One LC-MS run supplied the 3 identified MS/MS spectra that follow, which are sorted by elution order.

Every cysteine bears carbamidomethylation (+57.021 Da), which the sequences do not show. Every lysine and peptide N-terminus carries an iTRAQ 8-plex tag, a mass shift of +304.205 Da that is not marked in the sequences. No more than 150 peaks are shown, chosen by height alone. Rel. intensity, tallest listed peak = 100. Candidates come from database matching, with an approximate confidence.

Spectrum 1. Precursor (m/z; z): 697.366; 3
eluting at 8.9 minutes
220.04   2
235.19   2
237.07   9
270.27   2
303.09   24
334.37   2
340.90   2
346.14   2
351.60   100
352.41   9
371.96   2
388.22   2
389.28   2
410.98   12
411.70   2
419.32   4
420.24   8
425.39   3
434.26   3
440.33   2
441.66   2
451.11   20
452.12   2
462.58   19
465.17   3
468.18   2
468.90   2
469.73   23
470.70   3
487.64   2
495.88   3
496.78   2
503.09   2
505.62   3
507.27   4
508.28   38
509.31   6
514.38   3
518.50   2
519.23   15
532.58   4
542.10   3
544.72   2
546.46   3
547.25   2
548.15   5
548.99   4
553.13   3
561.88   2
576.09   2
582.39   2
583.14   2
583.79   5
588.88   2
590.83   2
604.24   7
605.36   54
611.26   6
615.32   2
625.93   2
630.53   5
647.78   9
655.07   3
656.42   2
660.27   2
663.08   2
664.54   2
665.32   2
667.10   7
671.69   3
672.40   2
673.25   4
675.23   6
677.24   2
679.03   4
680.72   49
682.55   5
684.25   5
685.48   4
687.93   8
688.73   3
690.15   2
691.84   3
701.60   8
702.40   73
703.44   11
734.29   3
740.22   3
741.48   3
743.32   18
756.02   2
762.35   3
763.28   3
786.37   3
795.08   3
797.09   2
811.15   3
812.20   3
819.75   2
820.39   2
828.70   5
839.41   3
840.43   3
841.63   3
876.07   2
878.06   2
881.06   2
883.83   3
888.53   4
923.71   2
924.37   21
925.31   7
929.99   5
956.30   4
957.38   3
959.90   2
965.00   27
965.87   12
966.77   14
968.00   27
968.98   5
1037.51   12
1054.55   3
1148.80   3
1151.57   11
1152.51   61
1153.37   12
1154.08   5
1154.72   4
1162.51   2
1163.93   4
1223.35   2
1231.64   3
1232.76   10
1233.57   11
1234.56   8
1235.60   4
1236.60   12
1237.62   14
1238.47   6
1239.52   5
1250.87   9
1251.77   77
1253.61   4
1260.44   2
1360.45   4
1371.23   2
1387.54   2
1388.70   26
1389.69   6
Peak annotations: 508.28: y(2) | 605.36: y(3) | 303.09: y(3)^2 | 702.40: y(4) | 351.60: y(4)^2 | 839.41: y(5) | 469.73: y(6)^2 | 583.79: y(8)^2 | 924.37: b(5) | 1037.51: b(6) | 519.23: b(6)^2 | 1152.51: b(7) | 1388.70: b(9) | 743.32: b(10)^2 | 1233.57: b(8)-H2O | 509.31: y(2) M+1 | 703.44: y(4) M+1 | 925.31: b(5) M+1 | 1153.37: b(7) M+1 | 1389.69: b(9) M+1
Peptide: ESCNEIDVHPPGK (prob. 0.99)

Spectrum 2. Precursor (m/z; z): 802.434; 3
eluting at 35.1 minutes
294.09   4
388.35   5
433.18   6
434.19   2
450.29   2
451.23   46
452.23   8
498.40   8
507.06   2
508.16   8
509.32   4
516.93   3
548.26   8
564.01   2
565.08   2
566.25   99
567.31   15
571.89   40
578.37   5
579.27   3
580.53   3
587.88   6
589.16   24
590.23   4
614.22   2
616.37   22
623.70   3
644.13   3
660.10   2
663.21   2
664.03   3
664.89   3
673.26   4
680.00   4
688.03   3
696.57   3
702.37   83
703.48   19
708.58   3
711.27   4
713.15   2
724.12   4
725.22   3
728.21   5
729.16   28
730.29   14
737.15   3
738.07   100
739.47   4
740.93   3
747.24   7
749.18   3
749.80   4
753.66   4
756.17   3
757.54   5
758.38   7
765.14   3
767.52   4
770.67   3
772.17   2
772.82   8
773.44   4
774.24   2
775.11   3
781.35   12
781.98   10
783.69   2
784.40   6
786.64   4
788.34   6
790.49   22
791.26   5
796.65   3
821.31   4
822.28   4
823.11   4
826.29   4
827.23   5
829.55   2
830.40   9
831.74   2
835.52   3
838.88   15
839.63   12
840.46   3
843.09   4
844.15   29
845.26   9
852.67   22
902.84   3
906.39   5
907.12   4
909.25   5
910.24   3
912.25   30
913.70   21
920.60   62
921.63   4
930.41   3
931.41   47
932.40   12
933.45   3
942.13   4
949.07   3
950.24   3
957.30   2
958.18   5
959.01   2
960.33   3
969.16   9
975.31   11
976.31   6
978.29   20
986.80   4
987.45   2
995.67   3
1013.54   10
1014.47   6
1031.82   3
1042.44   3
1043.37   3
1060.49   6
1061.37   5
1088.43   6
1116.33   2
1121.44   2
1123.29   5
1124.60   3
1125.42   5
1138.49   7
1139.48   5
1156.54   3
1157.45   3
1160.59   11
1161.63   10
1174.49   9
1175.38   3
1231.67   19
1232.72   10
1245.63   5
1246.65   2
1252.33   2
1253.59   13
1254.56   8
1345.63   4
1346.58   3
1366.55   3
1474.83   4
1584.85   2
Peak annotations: 451.23: y(1) | 566.25: y(2) | 931.41: y(5) | 1060.49: y(6) | 1174.49: y(7) | 747.24: y(10)^2 | 852.67: y(12)^2 | 589.16: b(3) | 702.37: b(4) | 1013.54: b(7) | 1160.59: b(8) | 1231.67: b(9) | 616.37: b(9)^2 | 1345.63: b(10) | 1474.83: b(11) | 738.07: b(11)^2 | 838.88: b(13)^2 | 920.60: b(14)^2 | 548.26: y(2)-H2O | 711.27: y(3)-H2O | 1042.44: y(6)-H2O | 571.89: b(8)-H2O^2 | 969.16: b(15)-H2O^2 | 772.82: b(12)-H2O^2 or b(12)-NH3^2 | 781.35: b(12)^2 or b(5)-H2O | 830.40: b(13)-H2O^2 or b(13)-NH3^2 | 452.23: y(1) M+1 | 567.31: y(2) M+1 | 590.23: b(3) M+1 | 703.48: b(4) M+1 | 932.40: y(5) M+1 | 1014.47: b(7) M+1 | 1061.37: y(6) M+1 | 1161.63: b(8) M+1 | 1175.38: y(7) M+1 | 1232.72: b(9) M+1 | 1346.58: b(10) M+1
Peptide: QGVLPLTFANESDYDK (prob. 0.99)

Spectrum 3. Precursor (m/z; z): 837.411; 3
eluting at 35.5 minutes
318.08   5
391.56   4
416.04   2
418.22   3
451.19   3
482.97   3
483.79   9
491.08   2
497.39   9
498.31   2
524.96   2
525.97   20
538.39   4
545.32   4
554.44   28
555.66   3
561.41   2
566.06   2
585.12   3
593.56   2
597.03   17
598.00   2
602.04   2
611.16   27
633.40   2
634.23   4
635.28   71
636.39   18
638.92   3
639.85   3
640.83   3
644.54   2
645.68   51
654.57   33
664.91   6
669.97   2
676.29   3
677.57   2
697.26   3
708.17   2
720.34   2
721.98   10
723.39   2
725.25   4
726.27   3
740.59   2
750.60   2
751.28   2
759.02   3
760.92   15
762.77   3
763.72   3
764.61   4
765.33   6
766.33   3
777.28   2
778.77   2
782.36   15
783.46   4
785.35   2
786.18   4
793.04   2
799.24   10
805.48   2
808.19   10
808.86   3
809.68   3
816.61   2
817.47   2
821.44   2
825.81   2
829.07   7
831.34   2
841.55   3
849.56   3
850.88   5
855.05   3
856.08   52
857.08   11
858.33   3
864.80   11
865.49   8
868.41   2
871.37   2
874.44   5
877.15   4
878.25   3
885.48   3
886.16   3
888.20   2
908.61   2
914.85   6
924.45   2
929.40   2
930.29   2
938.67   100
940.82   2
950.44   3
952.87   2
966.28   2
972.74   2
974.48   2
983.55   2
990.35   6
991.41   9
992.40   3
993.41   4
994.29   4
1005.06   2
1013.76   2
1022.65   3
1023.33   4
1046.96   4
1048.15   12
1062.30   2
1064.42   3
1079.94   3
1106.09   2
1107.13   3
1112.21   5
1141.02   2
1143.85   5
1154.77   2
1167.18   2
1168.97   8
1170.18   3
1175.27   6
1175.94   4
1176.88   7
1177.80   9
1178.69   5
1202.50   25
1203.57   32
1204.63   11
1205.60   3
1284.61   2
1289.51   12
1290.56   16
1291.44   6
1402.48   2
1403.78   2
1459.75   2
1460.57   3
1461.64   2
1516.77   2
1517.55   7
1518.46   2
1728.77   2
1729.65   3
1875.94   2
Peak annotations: 451.19: y(1) | 538.39: y(2) | 635.28: y(3) | 782.36: y(4) | 1284.61: b(7) | 808.19: b(10)^2 | 1728.77: b(11) | 864.80: b(11)^2 | 938.67: b(12)^2 | 799.24: b(10)-H2O^2 | 856.08: b(11)-H2O^2 | 636.39: y(3) M+1 | 783.46: y(4) M+1
Peptide: WCQDQFDDESLFPSK (prob. 0.90)

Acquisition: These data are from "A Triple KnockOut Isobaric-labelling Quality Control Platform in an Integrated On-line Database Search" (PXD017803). Organism: Saccharomyces cerevisiae. Protein digestion was performed with trypsin. The data were collected using CID fragmentation. Fragment m/z values are accurate only to about 0.5.